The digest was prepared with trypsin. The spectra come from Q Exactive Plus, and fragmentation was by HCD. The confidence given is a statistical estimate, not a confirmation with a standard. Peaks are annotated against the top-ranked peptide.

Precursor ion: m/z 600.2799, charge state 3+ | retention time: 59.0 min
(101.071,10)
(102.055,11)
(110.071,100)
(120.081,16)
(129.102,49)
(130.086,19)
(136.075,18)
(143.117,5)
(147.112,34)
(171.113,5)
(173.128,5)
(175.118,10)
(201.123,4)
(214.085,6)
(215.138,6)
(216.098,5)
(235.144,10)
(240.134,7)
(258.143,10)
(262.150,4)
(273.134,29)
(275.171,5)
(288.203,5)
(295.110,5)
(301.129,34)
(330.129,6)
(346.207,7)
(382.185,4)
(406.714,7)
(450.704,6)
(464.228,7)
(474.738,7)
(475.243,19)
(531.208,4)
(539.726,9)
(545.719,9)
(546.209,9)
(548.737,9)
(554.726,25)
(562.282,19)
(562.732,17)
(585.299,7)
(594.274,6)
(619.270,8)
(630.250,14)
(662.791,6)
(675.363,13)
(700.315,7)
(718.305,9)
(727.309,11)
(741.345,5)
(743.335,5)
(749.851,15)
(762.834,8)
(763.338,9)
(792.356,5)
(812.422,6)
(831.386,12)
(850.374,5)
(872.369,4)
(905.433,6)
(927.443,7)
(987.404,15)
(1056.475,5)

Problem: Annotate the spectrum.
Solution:
  147.112 y1
  275.171 y2
  346.207 y3
  475.243 y4
  562.282 y5
  675.363 y6
  812.422 y7
  406.714 y7++
  927.443 y8
  464.228 y8++
  1056.475 y9
  585.299 y10++
  700.315 y12++
  749.851 y13++
  831.386 y14++
  301.129 b2
  630.250 b5
  743.335 b6
  872.369 b7
  987.404 b8
  562.732 b9++
  619.270 b10++
  662.791 b11++
  727.309 b12++
  762.834 b13++
  129.102 y1-H2O
  130.086 y1-NH3
  258.143 y2-NH3
  741.345 y13-NH3++
  382.185 b3-H2O
  718.305 b12-H2O++
  273.134 a2
  594.274 precursor-H2O+++
  173.128 int. LS-CO
  201.123 int. LS
  330.129 int. VDD
  101.071 imm. Q
  102.055 imm. E
  110.071 imm. H
  136.075 imm. Y
  763.338 b13++ isotope

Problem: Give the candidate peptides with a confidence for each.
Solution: HYVDDLEDHLSEAQK - confident